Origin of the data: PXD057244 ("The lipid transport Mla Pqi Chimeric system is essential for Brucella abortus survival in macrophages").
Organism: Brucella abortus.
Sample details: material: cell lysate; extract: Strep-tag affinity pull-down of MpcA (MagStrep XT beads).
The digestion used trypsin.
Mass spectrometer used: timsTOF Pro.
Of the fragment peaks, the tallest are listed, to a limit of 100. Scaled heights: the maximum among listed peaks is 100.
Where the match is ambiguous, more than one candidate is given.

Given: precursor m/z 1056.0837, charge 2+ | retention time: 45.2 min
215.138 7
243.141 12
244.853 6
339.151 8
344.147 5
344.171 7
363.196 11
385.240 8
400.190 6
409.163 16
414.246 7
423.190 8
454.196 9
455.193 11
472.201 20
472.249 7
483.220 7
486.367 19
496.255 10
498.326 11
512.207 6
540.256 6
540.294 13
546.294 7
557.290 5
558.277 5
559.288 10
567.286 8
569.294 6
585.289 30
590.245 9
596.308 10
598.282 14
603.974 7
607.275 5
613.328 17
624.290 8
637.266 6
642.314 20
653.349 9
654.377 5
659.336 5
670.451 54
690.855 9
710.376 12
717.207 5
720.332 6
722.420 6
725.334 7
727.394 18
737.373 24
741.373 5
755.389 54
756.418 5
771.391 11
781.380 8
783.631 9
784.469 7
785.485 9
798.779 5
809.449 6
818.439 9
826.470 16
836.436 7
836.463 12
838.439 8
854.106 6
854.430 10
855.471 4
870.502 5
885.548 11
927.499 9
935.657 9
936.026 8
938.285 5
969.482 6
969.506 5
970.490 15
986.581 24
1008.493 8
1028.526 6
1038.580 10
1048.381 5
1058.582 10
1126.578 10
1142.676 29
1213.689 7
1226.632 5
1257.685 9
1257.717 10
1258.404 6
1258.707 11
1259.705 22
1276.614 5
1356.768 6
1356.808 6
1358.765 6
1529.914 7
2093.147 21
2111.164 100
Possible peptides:
  ELNDLGLVDGVTTNPSLILK - secure, 99%
Modifications: none
Chemical formula: C93H159N23O32
Theoretical neutral mass: 2110.1522 Da
Precursor mass error: +0.3 ppm
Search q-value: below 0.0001
Residues whose order the peaks leave open: E1-D4, G10-V11, T13-N14, P15-S16, L17-K20
Assignments: 215.138 a2, 454.196 b4-H2O, 472.201 b4, 486.367 y4, 557.290 a5, 567.286 b5-H2O, 585.289 b5, 624.290 b6-H2O, 642.314 b6, 670.451 y6, 727.394 a7, 737.373 b7-H2O, 755.389 b7, 836.463 b8-H2O, 885.548 y8, 969.482 b9, 986.581 y9, 1008.493 b10-H2O, 1142.676 y11, 1226.632 b12, 1257.717 y12, 1356.768 y13, 2111.164 precursor